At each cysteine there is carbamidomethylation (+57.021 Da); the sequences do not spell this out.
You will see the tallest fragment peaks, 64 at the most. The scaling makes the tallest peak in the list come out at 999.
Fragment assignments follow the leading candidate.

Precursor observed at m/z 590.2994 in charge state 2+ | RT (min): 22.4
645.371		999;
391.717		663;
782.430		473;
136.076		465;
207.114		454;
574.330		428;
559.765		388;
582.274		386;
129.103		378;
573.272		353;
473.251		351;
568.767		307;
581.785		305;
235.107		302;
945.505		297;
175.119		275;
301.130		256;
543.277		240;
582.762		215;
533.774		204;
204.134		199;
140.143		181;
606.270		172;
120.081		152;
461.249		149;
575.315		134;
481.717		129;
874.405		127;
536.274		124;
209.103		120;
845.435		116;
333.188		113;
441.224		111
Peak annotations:
120.081 → imm F
136.076 → imm Y
175.119 → y1
207.114 → a2
209.103 → internal-HA
235.107 → b2
301.130 → internal-YH
333.188 → y3
391.717 → y7 2+
461.249 → y4
473.251 → y8 2+
574.330 → y5
581.785 → p-NH3 2+
606.270 → b5
645.371 → y6
782.430 → y7
945.505 → y8
Best candidate: SFYHALQGTR - 0.99
Mods: none; Monoisotopic mass: 1178.5833 Da; Share of listed intensity explained: 62%; Backbone bonds with an ion: 7 of 9; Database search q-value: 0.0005; Measured neutral mass: 1178.584 Da; Residues whose order the peaks leave open: S1-F2, G8-T9

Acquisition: Protein digestion was performed with trypsin. Instrument = LTQ Orbitrap Elite; fragmentation = HCD.